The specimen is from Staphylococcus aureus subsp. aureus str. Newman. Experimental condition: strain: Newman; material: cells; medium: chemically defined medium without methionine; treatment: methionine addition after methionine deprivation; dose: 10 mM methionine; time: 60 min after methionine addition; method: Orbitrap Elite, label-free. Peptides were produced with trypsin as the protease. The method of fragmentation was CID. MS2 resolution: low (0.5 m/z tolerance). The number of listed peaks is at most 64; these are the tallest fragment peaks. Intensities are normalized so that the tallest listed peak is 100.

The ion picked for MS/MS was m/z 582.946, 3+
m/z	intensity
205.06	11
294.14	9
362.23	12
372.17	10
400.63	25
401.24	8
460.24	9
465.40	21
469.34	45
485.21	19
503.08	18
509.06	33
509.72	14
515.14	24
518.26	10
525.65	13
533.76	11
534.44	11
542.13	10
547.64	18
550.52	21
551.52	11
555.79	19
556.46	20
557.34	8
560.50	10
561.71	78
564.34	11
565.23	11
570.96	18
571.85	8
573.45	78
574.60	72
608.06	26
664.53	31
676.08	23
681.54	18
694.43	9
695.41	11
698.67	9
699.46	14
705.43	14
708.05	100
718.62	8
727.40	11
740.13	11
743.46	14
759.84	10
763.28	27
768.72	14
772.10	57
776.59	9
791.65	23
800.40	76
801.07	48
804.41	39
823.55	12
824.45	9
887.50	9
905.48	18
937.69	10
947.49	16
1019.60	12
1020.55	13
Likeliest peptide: FGQSIREEGPQSHM[Oxidation]K (high, 99%)
Mods: oxidation on M14
Monoisotopic mass: 1745.8155 Da
Matched intensity: 36%
Bond coverage: 9 of 14
Marked peaks:
205.06	b2
294.14	y2
400.63	y7²⁺ or b7-H2O²⁺
465.40	y8²⁺ or b8-H2O²⁺
503.08	b9²⁺
515.14	y13³⁺ or b5-H2O
518.26	y4
608.06	y10²⁺
664.53	y11²⁺
708.05	y12²⁺
727.40	b13²⁺
743.46	y6
772.10	y13²⁺
800.40	y7 or y14²⁺
801.07	b14²⁺
947.49	b8